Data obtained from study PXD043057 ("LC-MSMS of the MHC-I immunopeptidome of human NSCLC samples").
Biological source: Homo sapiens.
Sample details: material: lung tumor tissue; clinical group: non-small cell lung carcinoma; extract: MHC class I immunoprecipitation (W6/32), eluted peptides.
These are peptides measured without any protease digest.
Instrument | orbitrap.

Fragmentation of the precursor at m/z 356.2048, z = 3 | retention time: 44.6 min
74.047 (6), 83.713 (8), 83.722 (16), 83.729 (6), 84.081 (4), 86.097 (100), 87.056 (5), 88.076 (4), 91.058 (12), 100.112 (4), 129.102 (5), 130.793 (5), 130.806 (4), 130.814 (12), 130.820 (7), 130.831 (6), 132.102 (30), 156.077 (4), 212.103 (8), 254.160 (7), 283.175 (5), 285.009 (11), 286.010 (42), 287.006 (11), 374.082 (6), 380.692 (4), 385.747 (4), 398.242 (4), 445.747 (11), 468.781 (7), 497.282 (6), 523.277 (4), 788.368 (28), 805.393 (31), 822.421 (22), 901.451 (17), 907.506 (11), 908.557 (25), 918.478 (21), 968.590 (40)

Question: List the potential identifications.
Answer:
* RPKDPNNLL (prob. 99%)

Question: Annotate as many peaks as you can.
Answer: immonium K-NH3 = 84.081, immonium L/I = 86.097, immonium N = 87.056, y1 = 132.102, b2 = 254.160, b4 = 497.282, b7-NH3 = 805.393, b7 = 822.421, b8-NH3 = 918.478

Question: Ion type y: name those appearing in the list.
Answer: y1.

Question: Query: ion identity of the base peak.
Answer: The ion observed at m/z 86.097 is immonium L/I. It represents the immonium ion of leucine or isoleucine.

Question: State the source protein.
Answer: 26S proteasome non-ATPase regulatory subunit 12 (PSMD12, O00232), residues 417 to 425.